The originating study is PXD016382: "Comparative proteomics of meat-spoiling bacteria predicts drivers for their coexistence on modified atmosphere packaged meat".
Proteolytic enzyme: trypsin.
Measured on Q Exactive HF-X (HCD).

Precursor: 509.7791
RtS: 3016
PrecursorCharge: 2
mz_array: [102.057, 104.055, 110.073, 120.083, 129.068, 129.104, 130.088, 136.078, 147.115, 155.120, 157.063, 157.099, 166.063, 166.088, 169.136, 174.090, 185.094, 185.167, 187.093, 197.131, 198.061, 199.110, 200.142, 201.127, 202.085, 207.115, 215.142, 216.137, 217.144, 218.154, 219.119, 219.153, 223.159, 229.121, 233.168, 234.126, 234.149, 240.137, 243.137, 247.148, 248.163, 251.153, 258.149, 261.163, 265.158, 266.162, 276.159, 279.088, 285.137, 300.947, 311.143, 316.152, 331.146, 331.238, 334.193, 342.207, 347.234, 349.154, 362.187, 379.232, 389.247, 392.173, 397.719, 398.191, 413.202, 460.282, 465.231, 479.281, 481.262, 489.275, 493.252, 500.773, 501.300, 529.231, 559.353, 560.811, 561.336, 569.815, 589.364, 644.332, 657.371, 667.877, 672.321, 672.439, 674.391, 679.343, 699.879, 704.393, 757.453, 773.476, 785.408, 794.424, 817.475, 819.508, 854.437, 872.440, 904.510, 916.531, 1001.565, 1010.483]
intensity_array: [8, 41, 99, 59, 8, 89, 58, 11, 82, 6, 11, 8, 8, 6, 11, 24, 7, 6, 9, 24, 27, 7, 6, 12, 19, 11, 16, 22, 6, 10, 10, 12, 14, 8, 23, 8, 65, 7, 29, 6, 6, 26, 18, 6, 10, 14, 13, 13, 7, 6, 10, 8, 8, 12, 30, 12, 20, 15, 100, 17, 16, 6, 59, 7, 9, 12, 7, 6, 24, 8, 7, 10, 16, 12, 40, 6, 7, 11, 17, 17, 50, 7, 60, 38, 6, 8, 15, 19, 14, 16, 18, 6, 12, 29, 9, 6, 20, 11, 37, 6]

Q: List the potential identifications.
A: (-17.03)-QIHFYLSK, probability 0.90; alternatively (-17.03)-QIHFYISK, probability 0.05
The I/L forms fit the peaks equally well.

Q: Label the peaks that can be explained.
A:
b3: 362.187
H immonium: 110.073
y1-H2O: 129.104
y1: 147.115
y2: 234.149
b5: 672.321
y6²⁺: 397.719
F immonium: 120.083
y1-NH3: 130.088
y5: 657.371
a3: 334.193
internal IH: 251.153
a2: 197.131
y2-H2O: 216.137
y3: 347.234
b6: 785.408
a5: 644.332
internal IH-CO: 223.159
internal LS: 201.127
Y immonium: 136.078
b2-H2O: 207.115
parent-H2O²⁺: 500.773
internal FY: 311.143
b7-H2O: 854.437
internal HF: 285.137
y6: 794.424
b7: 872.440
Probably co-isolated: MM(+15.99)LHPSIDSLLEK [z=3] - y2 276.159, b2 279.088, y3 389.247, b3 392.173, b4 529.231, y5 589.364, y6 704.393, y7 817.475, y8 904.510, y9 1001.565